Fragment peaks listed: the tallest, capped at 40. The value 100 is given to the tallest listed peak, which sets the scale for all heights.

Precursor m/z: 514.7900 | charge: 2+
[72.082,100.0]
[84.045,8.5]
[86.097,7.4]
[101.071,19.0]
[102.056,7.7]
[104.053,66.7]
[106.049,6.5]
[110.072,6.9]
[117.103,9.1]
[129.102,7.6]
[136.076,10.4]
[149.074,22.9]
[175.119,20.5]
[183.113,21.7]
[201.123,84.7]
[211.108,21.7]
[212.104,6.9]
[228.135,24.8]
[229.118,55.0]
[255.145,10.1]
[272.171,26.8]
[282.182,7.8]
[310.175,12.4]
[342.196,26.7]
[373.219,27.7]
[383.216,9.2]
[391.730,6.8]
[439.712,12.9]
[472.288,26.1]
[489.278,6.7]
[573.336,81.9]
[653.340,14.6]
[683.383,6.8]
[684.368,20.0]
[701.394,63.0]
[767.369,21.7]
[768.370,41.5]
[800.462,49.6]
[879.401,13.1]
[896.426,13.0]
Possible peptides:
1) EVVQTVTPR [99%]
Molecular formula: C44H77N13O15; Mass error: -0.7 ppm; Explained intensity: 70%; Bonds covered: 7 of 8; Source protein: GmrSD restriction endonucleases N-terminal domain-containing protein (Pden_1528, A1B284); Observed mass: 1027.565 Da; Order taken from the database: E1-V2
Fragment ions:
[72.082,100.0] "Imm-V"
[84.045,8.5] "Imm-E-H2O"
[86.097,7.4] "?"
[101.071,19.0] "Imm-Q"
[102.056,7.7] "a1"
[104.053,66.7] "?"
[106.049,6.5] "?"
[110.072,6.9] "?"
[117.103,9.1] "?"
[129.102,7.6] "?"
[136.076,10.4] "?"
[149.074,22.9] "?"
[175.119,20.5] "y1"
[183.113,21.7] "?"
[201.123,84.7] "a2"
[211.108,21.7] "b2-H2O"
[212.104,6.9] "?"
[228.135,24.8] "y4-NH3²⁺"
[229.118,55.0] "b2"
[255.145,10.1] "y2-NH3"
[272.171,26.8] "y2"
[282.182,7.8] "?"
[310.175,12.4] "b3-H2O"
[342.196,26.7] "y6-H2O²⁺"
[373.219,27.7] "y3"
[383.216,9.2] "?"
[391.730,6.8] "y7-H2O²⁺"
[439.712,12.9] "?"
[472.288,26.1] "y4"
[489.278,6.7] "?"
[573.336,81.9] "y5"
[653.340,14.6] "?"
[683.383,6.8] "y6-H2O"
[684.368,20.0] "y6-NH3"
[701.394,63.0] "y6"
[767.369,21.7] "?"
[768.370,41.5] "?"
[800.462,49.6] "y7"
[879.401,13.1] "?"
[896.426,13.0] "?"

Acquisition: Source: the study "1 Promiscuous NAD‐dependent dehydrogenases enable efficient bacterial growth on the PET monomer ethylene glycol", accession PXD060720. This one is from Paracoccus denitrificans SD1. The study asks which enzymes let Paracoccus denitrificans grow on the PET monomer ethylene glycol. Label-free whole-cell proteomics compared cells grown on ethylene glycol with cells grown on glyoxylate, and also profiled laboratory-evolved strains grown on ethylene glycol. Recorded for this sample: material: cells. Proteins were cut into peptides with trypsin. Setup: Orbitrap Exploris 480, HCD.